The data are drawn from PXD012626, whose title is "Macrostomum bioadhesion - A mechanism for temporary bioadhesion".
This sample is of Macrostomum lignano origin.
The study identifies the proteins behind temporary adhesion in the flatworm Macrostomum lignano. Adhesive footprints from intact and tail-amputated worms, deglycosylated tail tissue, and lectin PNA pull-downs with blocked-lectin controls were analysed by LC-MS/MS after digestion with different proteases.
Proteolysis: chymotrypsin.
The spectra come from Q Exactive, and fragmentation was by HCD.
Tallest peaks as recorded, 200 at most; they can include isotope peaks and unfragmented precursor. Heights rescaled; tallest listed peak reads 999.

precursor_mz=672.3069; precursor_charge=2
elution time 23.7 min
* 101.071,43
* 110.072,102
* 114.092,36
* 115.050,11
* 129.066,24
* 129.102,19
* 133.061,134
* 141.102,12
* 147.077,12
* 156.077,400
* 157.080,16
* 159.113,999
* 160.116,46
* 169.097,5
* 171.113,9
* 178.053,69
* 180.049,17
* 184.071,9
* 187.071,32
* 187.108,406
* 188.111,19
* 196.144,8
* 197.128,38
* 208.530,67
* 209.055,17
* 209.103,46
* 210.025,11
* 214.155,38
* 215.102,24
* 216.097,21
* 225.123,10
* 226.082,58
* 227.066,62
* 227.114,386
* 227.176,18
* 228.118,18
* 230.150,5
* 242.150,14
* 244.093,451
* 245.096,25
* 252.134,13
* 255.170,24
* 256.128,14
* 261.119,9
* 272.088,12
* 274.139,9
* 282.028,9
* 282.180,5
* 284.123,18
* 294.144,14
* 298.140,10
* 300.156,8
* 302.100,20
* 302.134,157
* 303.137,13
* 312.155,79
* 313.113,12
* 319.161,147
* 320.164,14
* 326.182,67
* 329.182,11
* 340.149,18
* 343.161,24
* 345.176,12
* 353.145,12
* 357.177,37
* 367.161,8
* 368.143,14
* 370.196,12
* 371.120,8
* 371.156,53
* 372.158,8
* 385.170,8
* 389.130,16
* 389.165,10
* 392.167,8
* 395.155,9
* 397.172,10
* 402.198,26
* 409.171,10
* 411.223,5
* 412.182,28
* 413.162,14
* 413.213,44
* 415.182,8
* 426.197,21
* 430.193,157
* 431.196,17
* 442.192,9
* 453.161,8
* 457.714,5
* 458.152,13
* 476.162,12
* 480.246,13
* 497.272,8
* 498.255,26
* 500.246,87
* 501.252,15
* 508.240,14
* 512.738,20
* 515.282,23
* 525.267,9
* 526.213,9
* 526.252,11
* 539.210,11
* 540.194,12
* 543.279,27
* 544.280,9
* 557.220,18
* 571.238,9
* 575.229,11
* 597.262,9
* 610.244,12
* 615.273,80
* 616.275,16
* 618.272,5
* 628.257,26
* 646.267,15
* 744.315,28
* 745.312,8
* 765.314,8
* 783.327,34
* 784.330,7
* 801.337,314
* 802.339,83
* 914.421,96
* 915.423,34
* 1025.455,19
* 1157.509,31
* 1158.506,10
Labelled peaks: imm Q at 101.071, imm H at 110.072, y1 at 156.077, y1 iso1 at 157.080, a2 at 159.113, a2 iso1 at 160.116, b2-H2O at 169.097, internal-IG at 171.113, internal-GE at 187.071, b2 at 187.108, b2 iso1 at 188.111, y2-H2O at 209.103, internal-QI-CO at 214.155, internal-VD at 215.102, internal-DQ-CO at 216.097, y2 at 227.114, y2 iso1 at 228.118, internal-QI at 242.150, internal-DQ at 244.093, internal-DQ iso1 at 245.096, a3 at 274.139, b3-H2O at 284.123, internal-IGE at 300.156, internal-GED at 302.100, b3 at 302.134, b3 iso1 at 303.137, y3 at 326.182, internal-VDQ at 343.161, internal-SSVA at 345.176, internal-DQI at 357.177, internal-GEDS at 389.130, internal-DSSV at 389.165, y8-H2O^2 at 392.167, a4 at 402.198, b4-H2O at 412.182, b4-NH3 at 413.162, y4 at 413.213, internal-IGED at 415.182, b4 at 430.193, b4 iso1 at 431.196, y9^2 at 457.714, y5 at 500.246, y5 iso1 at 501.252, y10-H2O^2 at 512.738, a5 at 515.282, b5-H2O at 525.267, b5-NH3 at 526.252, b5 at 543.279, b5 iso1 at 544.280, y6-H2O at 597.262, y6 at 615.273, y6 iso1 at 616.275, y7 at 744.315, y7 iso1 at 745.312, y8-H2O at 783.327, y8-H2O iso1 at 784.330, y8 at 801.337, y8 iso1 at 802.339, y9 at 914.421, y9 iso1 at 915.423, y10-NH3 at 1025.455, y11 at 1157.509, y11 iso1 at 1158.506
What it could be:
1. SVDQIGEDSSVAH (confidence 99%)
Molecular formula: C54H86N16O24 | Calculated monoisotopic mass: 1342.6001 Da | Precursor mass error: -0.6 ppm | Explained intensity: 77% | Backbone bonds with an ion: 11 of 12 | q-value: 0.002 | Precursor neutral mass: 1342.599 Da | Residues whose order the peaks leave open: S1-V2